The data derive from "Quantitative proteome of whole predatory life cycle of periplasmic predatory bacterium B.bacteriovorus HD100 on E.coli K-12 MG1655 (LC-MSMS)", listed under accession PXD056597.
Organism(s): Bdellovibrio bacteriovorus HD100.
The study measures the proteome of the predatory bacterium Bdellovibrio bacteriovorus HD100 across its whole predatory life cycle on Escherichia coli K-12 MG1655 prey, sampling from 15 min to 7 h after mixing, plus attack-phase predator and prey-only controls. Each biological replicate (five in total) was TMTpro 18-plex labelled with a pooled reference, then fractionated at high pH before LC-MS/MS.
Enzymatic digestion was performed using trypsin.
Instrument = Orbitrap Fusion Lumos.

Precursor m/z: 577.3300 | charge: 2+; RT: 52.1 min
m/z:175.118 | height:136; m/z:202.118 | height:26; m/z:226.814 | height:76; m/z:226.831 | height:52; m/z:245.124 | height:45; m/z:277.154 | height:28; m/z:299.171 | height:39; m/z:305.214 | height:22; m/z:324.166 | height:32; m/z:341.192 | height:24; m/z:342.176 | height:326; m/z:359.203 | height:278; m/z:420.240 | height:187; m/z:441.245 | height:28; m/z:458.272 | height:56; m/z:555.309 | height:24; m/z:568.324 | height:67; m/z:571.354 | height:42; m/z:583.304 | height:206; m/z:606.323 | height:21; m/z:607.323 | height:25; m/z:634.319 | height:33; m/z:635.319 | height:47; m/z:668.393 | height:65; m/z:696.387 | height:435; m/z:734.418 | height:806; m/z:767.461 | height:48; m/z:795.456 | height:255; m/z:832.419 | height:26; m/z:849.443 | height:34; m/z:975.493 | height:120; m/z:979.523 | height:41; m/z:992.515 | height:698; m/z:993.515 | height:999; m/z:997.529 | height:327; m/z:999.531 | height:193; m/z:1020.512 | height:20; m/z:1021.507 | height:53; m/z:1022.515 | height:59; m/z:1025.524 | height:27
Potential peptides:
#1 (tmtpro)-DYLVPSR, probability 0.99
Formula: C46[13C]7H85N11[15N]2O15; Calculated monoisotopic mass: 1152.6464 Da; Backbone bonds with an ion: 5 of 6; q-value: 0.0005
Ions assigned: y1 at 175.118, y3 at 359.203, y4 at 458.272, y5 at 571.354, y6 at 734.418, b1 at 420.240, b2 at 583.304, b3 at 696.387, b4 at 795.456, y2-NH3 at 245.124, y3-H2O at 341.192, y3-NH3 at 342.176, y4-NH3 at 441.245, a2 at 555.309, a3 at 668.393, a4 at 767.461, precursor-H2O++ at 568.324, internal YL at 277.154, whole tag at 305.214